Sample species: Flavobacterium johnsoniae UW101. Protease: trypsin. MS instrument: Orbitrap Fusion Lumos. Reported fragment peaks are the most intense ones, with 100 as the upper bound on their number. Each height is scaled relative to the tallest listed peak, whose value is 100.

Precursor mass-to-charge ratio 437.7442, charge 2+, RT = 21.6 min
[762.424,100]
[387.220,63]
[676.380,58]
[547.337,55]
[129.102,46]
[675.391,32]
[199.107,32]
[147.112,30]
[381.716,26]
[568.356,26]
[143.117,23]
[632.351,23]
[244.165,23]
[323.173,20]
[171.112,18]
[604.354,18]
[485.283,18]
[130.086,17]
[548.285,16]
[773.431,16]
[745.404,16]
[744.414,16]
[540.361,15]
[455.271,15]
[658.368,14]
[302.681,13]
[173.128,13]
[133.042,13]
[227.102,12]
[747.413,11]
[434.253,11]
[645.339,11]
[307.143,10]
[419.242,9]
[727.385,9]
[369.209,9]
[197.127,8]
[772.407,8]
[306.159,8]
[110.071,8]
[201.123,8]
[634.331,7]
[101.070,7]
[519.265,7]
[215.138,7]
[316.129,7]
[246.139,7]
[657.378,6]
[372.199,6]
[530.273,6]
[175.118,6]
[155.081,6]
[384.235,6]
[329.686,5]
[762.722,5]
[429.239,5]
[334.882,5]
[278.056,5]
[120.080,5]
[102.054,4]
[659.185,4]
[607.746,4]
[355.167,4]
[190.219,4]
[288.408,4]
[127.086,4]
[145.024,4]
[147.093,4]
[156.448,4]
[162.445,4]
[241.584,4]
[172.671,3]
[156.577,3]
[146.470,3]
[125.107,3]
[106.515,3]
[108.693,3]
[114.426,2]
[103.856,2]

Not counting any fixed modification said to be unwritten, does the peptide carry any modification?
No modification to report.

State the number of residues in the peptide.
Its length is 7 residues.

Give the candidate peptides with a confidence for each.
TPELMRK
Chance of being right: 0.98

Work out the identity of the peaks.
147.112 (y1 +K), 434.253 (y3 +MR), 547.337 (y4 +L), 676.380 (y5 +E), 773.431 (y6 +P), 387.220 (y6++), 199.107 (b2 +TP), 129.102 (y1-H2O), 130.086 (y1-NH3), 658.368 (y5-H2O), 329.686 (y5-H2O++), 171.112 (a2), 530.273 (int. ELMR), 102.054 (imm. E)
Looks chimeric with: LSQRFPK [z=2] - 201.123 (b2), 244.165 (y2), 485.283 (b4), 632.351 (b5), 675.391 (y5), 762.424 (y6)